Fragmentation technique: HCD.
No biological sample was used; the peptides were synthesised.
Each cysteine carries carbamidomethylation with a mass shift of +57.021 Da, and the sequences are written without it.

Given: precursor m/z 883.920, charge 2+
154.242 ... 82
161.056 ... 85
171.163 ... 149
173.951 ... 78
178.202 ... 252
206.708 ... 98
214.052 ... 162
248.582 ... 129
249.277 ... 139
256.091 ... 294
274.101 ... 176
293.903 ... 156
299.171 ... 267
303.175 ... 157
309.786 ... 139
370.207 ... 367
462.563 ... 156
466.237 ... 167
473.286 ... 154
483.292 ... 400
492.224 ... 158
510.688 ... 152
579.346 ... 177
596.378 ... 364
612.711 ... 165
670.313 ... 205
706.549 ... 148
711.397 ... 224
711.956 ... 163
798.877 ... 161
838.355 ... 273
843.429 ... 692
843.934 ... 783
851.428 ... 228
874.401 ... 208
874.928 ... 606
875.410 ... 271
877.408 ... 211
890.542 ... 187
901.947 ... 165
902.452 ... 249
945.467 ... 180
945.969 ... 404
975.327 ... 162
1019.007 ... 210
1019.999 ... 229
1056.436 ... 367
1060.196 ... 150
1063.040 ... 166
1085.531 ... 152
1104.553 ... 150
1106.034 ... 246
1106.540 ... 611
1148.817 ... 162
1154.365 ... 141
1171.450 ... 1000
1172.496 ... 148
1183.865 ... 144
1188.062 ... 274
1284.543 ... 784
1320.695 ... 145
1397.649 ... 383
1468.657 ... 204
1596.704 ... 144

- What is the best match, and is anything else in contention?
  LGQALLDSMDQEYAGR (0.99)

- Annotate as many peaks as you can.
  y(3)+ at 303.18, y(4)+ at 466.24, y(7)+ at 838.36, y(9)+ at 1056.44, y(10)+ at 1171.45, y(11)+ at 1284.54, y(12)+ at 1397.65, y(13)+ at 1468.66, y(14)+ at 1596.70, y(14)++ at 798.88, b(3)+ at 299.17, b(4)+ at 370.21, b(5)+ at 483.29, b(6)+ at 596.38, b(7)+ at 711.40, b(6)-NH3+ at 579.35, precursor-H2O++ at 874.93, precursor-NH3++ at 875.41

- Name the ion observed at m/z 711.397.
  The ion observed at m/z 711.397 is b(7)+. It represents the first 7 residues (LGQALLD), charge 1+.

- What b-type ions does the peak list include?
  b3, b4, b5, b6 and b7.